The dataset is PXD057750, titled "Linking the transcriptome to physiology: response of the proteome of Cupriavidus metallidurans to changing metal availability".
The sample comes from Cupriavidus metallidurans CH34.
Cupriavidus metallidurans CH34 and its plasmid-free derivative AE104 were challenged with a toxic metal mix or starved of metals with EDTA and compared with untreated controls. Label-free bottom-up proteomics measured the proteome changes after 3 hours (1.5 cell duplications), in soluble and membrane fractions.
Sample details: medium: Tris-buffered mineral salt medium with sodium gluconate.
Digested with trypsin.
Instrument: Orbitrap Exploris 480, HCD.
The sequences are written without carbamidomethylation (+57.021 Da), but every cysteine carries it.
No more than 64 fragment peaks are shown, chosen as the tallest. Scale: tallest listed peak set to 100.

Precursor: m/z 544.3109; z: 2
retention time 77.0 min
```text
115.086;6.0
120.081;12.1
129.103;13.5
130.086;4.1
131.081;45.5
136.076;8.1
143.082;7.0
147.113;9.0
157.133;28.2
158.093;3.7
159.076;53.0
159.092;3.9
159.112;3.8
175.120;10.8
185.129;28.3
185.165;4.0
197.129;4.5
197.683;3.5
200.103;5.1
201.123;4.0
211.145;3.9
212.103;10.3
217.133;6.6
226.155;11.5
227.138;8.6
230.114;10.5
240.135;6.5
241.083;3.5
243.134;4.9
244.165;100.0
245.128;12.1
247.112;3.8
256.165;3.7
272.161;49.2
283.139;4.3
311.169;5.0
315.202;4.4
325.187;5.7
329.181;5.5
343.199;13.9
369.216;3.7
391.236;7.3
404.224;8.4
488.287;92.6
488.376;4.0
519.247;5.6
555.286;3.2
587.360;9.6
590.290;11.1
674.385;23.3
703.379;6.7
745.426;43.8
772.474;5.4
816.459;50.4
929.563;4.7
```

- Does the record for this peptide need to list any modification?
  No, none to report.

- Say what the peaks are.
  int. AA-CO = 115.086; imm. F = 120.081; y1-H2O = 129.103; y1-NH3 = 130.086; a2 = 131.081; int. AA = 143.082; y1 = 147.113; int. AL-CO = 157.133; b2 = 159.076; int. AL = 185.129; int. VP = 197.129; int. AAS-H2O = 212.103; int. PF-CO = 217.133; y2-H2O = 226.155; y2-NH3 = 227.138; int. AAS = 230.114; y2 = 244.165; int. PF = 245.128; int. ALA = 256.165; b3 = 272.161; a4 = 315.202; b4-H2O = 325.187; y6-NH3(2+) = 329.181; b4 = 343.199; y3 = 391.236; y4 = 488.287; y5 = 587.360; y6 = 674.385; y7 = 745.426; y8 = 816.459; y9 = 929.563

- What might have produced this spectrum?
  - SALAASVPFPK: 99%

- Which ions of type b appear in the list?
  b2, b3 and b4.